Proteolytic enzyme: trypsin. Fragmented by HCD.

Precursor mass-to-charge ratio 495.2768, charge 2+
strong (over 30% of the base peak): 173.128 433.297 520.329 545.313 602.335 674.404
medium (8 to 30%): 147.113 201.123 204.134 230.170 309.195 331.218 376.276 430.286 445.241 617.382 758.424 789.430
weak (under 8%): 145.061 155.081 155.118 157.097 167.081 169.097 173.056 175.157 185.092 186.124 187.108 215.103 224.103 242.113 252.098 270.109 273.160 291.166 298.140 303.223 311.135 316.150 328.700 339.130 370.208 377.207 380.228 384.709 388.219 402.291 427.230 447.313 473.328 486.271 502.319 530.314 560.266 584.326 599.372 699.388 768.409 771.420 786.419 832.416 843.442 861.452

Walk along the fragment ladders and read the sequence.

Precursor (2+) at m/z 495.2768: neutral mass 988.539 Da.

Stepping through the y ions from the C-terminus, beginning from water plus a proton (19.018):
y1 376.276: +357.258 = K(+229.16)
y2 433.297: +57.021 = G
y3 520.329: +87.032 = S
y4 617.382: +97.053 = P
y5 674.404: +57.022 = G
y6 789.430: +115.026 = D
Final y -> MH+: 200.12 = possibly L/I + S, or T + V

b series from the N-terminal end, starting value H+ (1.007):
b2 201.123: +200.116 = possibly L/I + S, or T + V
b3 316.150: +115.027 = D

Partial sequence: <200.116>DGPSGK[+229.1629].

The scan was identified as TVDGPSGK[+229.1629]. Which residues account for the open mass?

200.116: TV, 200.116 by calculation
Whole peptide: calculated 988.539 Da, measured 988.539.

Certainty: 0.99
Fragment annotation: 173.128 = a2; 520.329 = y3; 433.297 = y2; 674.404 = y5; 789.430 = y6; 617.382 = y4; 230.170 = cleaved tag; 309.195 = y4^2+; 201.123 = b2; 376.276 = y1; 771.420 = y6-H2O; 224.103 = int. GPS-H2O; 155.081 = int. GP; 157.097 = int. PS-CO; 185.092 = int. PS; 187.108 = int. VD-CO; 316.150 = b3; 502.319 = y3-H2O; 242.113 = int. GPS; 486.271 = parent-H2O^2+; 167.081 = int. PS-H2O; 215.103 = int. VD; 328.700 = y5-H2O^2+; 270.109 = int. DGP; 145.061 = int. SG; 173.056 = int. DG; 599.372 = y4-H2O; 298.140 = b3-H2O